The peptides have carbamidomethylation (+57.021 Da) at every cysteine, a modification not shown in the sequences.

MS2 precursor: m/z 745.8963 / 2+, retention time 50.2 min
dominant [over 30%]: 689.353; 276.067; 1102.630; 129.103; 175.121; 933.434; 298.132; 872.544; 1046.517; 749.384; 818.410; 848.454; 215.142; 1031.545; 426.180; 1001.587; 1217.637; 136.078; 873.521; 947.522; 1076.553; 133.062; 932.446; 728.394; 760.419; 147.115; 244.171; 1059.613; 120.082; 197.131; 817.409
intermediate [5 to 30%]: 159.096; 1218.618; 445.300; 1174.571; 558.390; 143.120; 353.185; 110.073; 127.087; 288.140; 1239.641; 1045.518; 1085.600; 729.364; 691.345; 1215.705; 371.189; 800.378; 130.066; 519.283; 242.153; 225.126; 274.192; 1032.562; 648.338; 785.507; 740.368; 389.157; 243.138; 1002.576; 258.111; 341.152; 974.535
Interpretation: DCLTESNLIK[Carbamyl]VR
Certainty: fairly confident, 90%
Modifications: carbamylation on K10
Chemical formula: C61H107N19O22S
Precursor mass error: +14.9 ppm
Share of listed intensity explained: 21%
Backbone bonds with an ion: 8 of 11
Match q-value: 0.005
From protein: Protein-glutamine gamma-glutamyltransferase 2 (TGM2, P21980)
Position in protein: 553-564
Order not shown by the fragments: D1-C2, N7-I9
Marked peaks:
175.121  y1+
274.192  y2+
276.067  b2+
389.157  b3+
445.300  y3+
785.507  y6+
872.544  y7+
1001.587  y8+
1085.600  y9-NH3+
1102.630  y9+
1215.705  y10+

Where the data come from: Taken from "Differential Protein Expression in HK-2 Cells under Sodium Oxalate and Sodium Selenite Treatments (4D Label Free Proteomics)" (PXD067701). Organism(s): Homo sapiens. Urea lysis, FASP trypsin digestion; nanoLC (EASY nLC 1200, 30 cm C18, 150 min gradient) on Q Exactive HF-X, data-dependent acquisition, HCD top 60. Recorded for this sample: strain: HK-2; material: cells. Digestion protease: trypsin. The spectra were recorded with HCD fragmentation.